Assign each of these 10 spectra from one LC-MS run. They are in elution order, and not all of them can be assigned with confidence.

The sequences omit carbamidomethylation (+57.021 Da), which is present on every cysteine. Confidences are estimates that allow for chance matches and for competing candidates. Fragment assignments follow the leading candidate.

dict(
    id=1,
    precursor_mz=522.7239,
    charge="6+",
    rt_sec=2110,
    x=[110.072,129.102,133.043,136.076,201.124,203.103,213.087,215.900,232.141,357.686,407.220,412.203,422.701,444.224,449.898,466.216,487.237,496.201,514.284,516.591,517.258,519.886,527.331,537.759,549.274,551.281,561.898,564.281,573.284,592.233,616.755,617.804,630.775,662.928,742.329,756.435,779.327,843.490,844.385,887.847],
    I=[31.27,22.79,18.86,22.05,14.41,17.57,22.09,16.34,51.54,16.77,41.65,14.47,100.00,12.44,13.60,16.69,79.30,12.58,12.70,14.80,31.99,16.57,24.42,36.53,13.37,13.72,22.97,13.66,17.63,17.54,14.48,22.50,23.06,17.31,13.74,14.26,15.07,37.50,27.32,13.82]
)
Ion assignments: 232.14 y2 | 444.22 y4 | 357.69 y6++ | 407.22 y7++ | 487.24 y8++ | 537.76 y9++ | 573.28 y10++ | 496.20 b12+++ | 779.33 b13++ | 519.89 b13+++ | 887.85 b15++ | 592.23 b15+++ | 662.93 b17+++ | 133.04 a1 | 213.09 PD internal | 110.07 H immonium
Top hit: CEHSQALHCHPEACGPDATCVNRPDGR
Probability correct: 90%
Runners-up: n/a

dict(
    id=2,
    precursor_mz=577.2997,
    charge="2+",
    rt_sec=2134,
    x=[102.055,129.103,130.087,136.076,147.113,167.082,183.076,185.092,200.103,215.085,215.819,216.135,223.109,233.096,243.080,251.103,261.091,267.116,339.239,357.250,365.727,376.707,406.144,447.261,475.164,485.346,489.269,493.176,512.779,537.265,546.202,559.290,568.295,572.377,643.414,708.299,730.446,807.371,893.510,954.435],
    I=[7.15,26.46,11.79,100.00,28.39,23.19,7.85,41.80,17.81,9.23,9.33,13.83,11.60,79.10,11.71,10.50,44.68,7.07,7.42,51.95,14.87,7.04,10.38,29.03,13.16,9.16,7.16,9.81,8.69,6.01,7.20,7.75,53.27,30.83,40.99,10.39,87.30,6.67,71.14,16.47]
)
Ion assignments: 147.11 y1 | 357.25 y3 | 485.35 y4 | 572.38 y5 | 643.41 y6 | 730.45 y7 | 365.73 y7++ | 893.51 y8 | 447.26 y8++ | 512.78 y9++ | 261.09 b2 | 129.10 y1-H2O | 130.09 y1-NH3 | 339.24 y3-H2O | 243.08 b2-H2O | 406.14 b3-H2O | 493.18 b4-H2O | 102.06 a1 | 233.10 a2 | 568.30 parent-H2O++ | 216.14 SK internal | 223.11 YS-CO internal | 251.10 YS internal | 136.08 Y immonium
Top hit: EMYSASKPLK
Probability correct: 99%
Runners-up: n/a

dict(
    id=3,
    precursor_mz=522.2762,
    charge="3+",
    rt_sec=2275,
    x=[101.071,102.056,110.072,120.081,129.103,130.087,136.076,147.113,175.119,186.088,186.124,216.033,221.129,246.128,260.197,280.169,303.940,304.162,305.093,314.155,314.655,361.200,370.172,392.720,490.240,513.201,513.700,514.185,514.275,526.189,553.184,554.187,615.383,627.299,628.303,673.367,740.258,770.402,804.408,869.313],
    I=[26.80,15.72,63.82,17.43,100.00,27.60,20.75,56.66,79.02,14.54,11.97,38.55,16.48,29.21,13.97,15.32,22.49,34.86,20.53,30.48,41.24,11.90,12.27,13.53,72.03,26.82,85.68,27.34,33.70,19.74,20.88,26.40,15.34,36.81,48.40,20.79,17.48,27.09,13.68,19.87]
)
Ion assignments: 147.11 y1 | 260.20 y2 | 615.38 y5 | 129.10 b2++ | 130.09 y1-NH3 | 101.07 Q immonium | 102.06 E immonium | 120.08 F immonium
Top hit: KKFEECQQNIIK
Probability correct: 90%
Runners-up: n/a

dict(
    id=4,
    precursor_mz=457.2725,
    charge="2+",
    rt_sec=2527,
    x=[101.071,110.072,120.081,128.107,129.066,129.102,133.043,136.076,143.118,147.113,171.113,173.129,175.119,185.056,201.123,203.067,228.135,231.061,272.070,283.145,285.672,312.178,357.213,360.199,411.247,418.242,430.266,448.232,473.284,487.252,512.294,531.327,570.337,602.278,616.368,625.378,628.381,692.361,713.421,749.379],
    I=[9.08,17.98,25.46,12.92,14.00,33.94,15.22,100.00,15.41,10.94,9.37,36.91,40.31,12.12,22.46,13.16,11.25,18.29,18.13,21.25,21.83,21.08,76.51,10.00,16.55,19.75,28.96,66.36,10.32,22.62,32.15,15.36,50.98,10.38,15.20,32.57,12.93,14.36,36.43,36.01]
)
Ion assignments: 147.11 y1 | 430.27 y4 | 616.37 y6 | 713.42 y7 | 357.21 y7++ | 201.12 b2 | 129.10 y1-H2O | 173.13 a2
Top hit: VTPSVPVSK
Probability correct: 99%
Runners-up: n/a

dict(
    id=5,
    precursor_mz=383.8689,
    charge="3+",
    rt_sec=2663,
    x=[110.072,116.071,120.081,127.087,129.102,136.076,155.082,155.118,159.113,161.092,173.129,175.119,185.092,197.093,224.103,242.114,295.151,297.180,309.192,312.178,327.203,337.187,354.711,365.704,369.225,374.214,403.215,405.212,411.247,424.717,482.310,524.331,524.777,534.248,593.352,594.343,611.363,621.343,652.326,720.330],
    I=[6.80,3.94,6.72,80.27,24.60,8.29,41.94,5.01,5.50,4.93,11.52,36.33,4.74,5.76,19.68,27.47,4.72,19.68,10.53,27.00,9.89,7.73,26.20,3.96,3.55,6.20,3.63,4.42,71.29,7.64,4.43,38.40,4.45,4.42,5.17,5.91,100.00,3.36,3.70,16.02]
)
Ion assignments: 175.12 y1 | 405.21 y3 | 534.25 y4 | 720.33 y5 | 424.72 y6++ | 524.78 y8++ | 161.09 a2
Top hit: TSLKWETER
Probability correct: 90%
Runners-up: n/a

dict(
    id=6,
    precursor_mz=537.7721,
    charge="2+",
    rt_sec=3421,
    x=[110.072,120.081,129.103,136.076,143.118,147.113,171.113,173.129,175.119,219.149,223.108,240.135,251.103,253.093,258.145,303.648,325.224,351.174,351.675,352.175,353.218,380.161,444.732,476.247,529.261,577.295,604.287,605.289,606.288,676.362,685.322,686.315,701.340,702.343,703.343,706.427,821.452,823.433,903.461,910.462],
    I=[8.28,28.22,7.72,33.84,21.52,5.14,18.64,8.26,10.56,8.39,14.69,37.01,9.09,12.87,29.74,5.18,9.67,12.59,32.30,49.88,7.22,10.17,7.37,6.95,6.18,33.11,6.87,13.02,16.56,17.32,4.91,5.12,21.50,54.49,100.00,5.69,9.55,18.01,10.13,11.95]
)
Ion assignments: 175.12 y1 | 476.25 y4 | 577.30 y5 | 676.36 y6 | 823.43 y7 | 910.46 y8 | 251.10 b2 | 380.16 b3-H2O | 223.11 a2 | 120.08 F immonium | 136.08 Y immonium
Top hit: YSFVTTAER selected as M+1
Probability correct: 90%
Runners-up: n/a

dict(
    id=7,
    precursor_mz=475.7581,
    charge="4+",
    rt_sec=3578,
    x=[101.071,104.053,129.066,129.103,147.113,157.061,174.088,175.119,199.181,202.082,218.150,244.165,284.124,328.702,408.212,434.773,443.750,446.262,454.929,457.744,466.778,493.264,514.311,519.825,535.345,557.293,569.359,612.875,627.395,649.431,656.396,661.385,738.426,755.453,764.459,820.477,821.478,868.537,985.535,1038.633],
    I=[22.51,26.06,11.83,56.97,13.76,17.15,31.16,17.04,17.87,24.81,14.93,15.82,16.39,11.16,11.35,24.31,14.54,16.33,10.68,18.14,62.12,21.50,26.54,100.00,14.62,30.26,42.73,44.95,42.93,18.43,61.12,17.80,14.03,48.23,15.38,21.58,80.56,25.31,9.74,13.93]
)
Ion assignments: 147.11 y1 | 218.15 y2 | 446.26 y4 | 656.40 y6 | 328.70 y6++ | 408.21 b7++ | 457.74 b8++ | 493.26 b9++ | 557.29 b10++ | 129.10 y1-H2O | 199.18 a2 | 101.07 Q immonium | 104.05 M immonium
Top hit: ILEAHHNVAQMPLVEAK
Probability correct: 99%
Runners-up: n/a
Likely also present: NSSVGLIQLNRPK (3+), giving 202.08 b2 | 244.17 y2 | 514.31 y4 | 627.40 y5 | 755.45 y6 | 868.54 y7

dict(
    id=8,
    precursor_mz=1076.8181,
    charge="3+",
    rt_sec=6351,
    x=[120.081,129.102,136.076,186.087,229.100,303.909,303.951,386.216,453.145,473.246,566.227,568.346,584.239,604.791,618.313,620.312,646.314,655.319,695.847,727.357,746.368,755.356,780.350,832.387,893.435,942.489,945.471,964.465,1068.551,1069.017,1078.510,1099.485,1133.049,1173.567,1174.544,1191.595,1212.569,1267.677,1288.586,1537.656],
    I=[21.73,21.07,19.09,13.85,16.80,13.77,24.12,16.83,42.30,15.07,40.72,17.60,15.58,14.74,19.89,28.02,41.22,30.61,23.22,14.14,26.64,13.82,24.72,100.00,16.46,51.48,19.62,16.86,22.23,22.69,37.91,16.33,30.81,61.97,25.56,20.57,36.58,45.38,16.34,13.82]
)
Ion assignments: 620.31 y5 | 832.39 y7 | 945.47 y8 | 473.25 y8++ | 1173.57 y10 | 1288.59 y11 | 1537.66 b11 | 129.10 y1-H2O | 120.08 F immonium | 136.08 Y immonium
Top hit: YREFYQCDFDIAGQFDPMIPDAECLK
Probability correct: 60%
Runners-up: n/a

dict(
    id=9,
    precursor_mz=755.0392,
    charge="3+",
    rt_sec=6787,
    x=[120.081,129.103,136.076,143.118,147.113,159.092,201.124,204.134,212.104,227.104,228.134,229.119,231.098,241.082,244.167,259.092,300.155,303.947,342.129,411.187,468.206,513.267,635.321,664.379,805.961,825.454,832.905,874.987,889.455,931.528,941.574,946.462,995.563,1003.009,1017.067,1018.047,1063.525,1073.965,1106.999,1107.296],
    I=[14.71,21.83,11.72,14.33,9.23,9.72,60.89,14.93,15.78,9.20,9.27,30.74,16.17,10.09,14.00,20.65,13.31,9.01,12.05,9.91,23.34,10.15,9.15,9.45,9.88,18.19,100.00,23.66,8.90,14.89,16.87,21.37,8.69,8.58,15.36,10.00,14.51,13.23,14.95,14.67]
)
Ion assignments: 147.11 y1 | 204.13 y2 | 889.46 y8 | 1063.53 y10 | 832.91 y15++ | 946.46 y18++ | 1003.01 y19++ | 259.09 b2 | 129.10 y1-H2O | 241.08 b2-H2O | 411.19 b4-H2O | 468.21 b5-H2O | 231.10 a2 | 228.13 LGG internal | 300.16 ELG internal | 342.13 PED internal | 120.08 F immonium
Top hit: EELGGLPEDFLSSLEKAEDGK
Probability correct: 90%
Runners-up: n/a

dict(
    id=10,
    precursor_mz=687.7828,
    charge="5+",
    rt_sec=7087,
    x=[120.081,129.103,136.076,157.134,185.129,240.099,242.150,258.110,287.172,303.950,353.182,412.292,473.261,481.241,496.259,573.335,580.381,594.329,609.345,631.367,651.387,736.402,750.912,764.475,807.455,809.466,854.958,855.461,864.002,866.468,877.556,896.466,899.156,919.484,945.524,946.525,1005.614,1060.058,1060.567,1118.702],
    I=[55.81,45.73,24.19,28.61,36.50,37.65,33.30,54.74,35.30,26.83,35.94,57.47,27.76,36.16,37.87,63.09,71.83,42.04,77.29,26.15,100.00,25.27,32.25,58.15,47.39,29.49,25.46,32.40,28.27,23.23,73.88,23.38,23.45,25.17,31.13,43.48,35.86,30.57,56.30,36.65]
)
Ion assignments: 496.26 y4 | 609.35 y5 | 809.47 y7 | 854.96 y15++ | 919.48 y23+++ | 412.29 b4 | 580.38 b6 | 750.91 b13++ | 807.46 b14++ | 864.00 b15++ | 129.10 y1-H2O | 120.08 F immonium | 136.08 Y immonium | 855.46 y15++ isotope
Top hit: KAVLPAVCFNRPFLIVIYHTSAQSILFMAK
Probability correct: 90%
Runners-up: n/a
Likely also present: EQLQLLPLFFK (2+), giving 258.11 b2 | 651.39 y5 | 764.48 y6 | 877.56 y7 | 1005.61 y8 | 1118.70 y9

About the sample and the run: The sample derives from Mus musculus. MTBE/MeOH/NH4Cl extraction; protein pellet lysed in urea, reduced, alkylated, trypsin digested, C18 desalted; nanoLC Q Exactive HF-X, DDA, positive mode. Recorded for this sample: genotype: wild type; health: healthy. The proteins underwent trypsin digestion. The peptide ions were fragmented by HCD; the mass spectrometer was Q Exactive HF-X.